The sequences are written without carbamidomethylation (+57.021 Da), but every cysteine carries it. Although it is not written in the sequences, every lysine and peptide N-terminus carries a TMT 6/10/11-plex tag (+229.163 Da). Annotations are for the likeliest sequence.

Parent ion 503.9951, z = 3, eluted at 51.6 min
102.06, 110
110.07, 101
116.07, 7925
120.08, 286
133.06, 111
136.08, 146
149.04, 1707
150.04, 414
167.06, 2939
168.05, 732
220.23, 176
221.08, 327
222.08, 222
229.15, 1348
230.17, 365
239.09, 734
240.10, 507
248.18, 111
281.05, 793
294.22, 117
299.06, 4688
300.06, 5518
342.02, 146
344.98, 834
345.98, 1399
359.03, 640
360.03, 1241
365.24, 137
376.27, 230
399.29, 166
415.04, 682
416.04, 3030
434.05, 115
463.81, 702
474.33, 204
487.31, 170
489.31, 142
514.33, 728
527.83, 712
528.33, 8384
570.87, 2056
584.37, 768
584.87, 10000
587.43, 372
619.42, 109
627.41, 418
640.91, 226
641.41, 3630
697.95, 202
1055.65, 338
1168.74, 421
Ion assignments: 102.06 -> immonium E, 116.07 -> y1, 229.15 -> y2, 230.17 -> intact tag, 294.22 -> b1++, 399.29 -> b3++, 463.81 -> b4++, 528.33 -> b5++, 584.37 -> y5, 584.87 -> b6++, 587.43 -> b1, 641.41 -> b7++, 697.95 -> b8++, 1055.65 -> b5, 1168.74 -> b6
Proposed sequence: KPLEEIILP, 99%
Monoisotopic mass: 1508.9584 Da
Bonds covered: 7 of 8
Protein: Nitroreductase domain-containing protein (DQK91_16410, A0A6P1ZDI9)
Location: 201-209
Neutral mass: 1508.963 Da
Stretches of unproven order: P2-L3

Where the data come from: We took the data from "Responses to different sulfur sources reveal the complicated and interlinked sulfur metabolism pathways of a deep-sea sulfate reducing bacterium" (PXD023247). The sample comes from Oceanidesulfovibrio marinus. Cleaved with trypsin. Setup: Q Exactive Plus, HCD.